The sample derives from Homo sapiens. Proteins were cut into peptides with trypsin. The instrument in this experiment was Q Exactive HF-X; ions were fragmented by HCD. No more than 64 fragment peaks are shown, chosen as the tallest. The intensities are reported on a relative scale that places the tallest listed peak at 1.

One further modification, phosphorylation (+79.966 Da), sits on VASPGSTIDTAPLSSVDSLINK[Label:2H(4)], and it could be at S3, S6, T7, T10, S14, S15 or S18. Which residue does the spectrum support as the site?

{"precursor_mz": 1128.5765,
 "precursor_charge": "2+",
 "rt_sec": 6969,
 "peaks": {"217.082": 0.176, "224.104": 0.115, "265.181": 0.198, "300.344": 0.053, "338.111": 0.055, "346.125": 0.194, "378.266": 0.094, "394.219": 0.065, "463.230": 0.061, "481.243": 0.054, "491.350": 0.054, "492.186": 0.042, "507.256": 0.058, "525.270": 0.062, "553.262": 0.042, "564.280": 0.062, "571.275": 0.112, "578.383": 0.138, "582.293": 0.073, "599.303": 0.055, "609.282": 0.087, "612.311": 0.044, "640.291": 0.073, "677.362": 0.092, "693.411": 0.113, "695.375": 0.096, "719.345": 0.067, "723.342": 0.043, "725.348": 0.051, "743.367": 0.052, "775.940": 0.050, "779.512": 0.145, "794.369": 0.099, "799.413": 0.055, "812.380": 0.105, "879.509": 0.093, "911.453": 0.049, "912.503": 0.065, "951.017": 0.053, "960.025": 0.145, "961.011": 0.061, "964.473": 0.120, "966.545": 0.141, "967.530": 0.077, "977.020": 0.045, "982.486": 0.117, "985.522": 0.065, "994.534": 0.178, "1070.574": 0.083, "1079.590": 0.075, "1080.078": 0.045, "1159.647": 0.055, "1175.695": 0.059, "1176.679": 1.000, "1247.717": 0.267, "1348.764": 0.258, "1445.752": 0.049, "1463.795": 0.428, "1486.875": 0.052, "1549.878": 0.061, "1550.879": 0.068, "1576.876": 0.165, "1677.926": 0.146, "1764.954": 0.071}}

The modification is located at S3, i.e. VAS[Phospho]PGSTIDTAPLSSVDSLINK[Label:2H(4)]. Take b(3) at 338.111, y(19)²⁺ at 960.025 and y(17) at 1764.954: this evidence fits S3 and not S6. Checked against y(19)²⁺ at 960.025, y(16) at 1677.926 and y(17) at 1764.954: S3 fits, no fit for T7. Fits S3, not T10: y(13) at 1348.764, y(14) at 1463.795 and y(15) at 1576.876.

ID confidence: 99%
Labelled peaks: y(2) at 265.181 | y(3) at 378.266 | y(4) at 491.350 | y(5) at 578.383 | y(6) at 693.411 | y(8) at 879.509 | y(9) at 966.545 | y(11) at 1176.679 | y(12) at 1247.717 | y(13) at 1348.764 | y(14) at 1463.795 | y(15) at 1576.876 | y(16) at 1677.926 | y(17) at 1764.954 | y(19)²⁺ at 960.025 | b(3) at 338.111 | b(5) at 492.186 | y(11)-NH3 at 1159.647 | y(19)-H2O²⁺ at 951.017 | y(20)-H3PO4²⁺ at 994.534 | b(6)-H3PO4 at 481.243 | b(7)-H3PO4 at 582.293 | b(8)-H3PO4 at 695.375 | b(10)-H3PO4 at 911.453 | b(11)-H3PO4 at 982.486 | prec-H3PO4²⁺ at 1079.590 | internal DT at 217.082 | internal PGSTID at 571.275 | internal PLSSVD at 599.303